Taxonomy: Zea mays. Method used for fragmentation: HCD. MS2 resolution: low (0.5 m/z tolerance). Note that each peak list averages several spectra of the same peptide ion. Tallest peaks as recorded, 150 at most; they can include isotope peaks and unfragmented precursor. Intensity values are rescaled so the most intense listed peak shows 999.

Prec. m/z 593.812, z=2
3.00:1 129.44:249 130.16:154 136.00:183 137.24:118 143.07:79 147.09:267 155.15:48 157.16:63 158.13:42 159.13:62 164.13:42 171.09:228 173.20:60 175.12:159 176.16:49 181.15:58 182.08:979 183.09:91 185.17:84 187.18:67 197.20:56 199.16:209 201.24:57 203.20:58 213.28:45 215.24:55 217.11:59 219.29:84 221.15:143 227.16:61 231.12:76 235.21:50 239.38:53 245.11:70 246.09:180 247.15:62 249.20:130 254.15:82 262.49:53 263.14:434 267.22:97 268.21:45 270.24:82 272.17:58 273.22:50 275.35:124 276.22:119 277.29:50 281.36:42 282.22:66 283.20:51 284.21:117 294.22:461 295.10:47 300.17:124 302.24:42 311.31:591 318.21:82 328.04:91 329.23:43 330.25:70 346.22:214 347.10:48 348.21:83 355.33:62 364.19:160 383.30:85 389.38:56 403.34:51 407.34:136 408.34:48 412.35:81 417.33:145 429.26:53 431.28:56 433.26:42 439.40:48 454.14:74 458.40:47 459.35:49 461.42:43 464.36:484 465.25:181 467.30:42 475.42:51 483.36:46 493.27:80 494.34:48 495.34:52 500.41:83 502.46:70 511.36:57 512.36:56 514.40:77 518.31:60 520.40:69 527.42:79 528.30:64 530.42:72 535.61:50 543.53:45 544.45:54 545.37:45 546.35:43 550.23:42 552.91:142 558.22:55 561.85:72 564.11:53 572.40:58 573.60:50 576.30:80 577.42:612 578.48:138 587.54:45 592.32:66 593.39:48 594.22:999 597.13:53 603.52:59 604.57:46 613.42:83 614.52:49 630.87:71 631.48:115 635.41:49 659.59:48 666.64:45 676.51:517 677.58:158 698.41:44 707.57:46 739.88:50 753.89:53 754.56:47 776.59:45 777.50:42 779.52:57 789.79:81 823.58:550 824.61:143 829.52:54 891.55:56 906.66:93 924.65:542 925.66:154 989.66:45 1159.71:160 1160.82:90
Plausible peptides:
#1 DM[Oxidation]TFVIGLFK - 99%
PTMs: oxidation on M2 | Chemical formula: C56H87N11O15S | Theoretical neutral mass: 1185.6104 Da | Bonds covered: 8 of 9 | Stretches of unproven order: D1-M2
Peak identities: y1+ at 147.09, y2+ at 294.22, y3+ at 407.34, y4+ at 464.36, y5+ at 577.42, y6+ at 676.51, y7+ at 823.58, y7++ at 412.35, y8+ at 924.65, b2+ at 263.14, b3+ at 364.19, b4+ at 511.36, y1-NH3+ at 130.16, b2-H2O+ at 245.11, b3-H2O+ at 346.22, b4-H2O+ at 493.27, a2+ at 235.21, y3+ 13C at 408.34, y4+ 13C at 465.25, y5+ 13C at 578.48, y6+ 13C at 677.58, y7+ 13C at 824.61, y8+ 13C at 925.66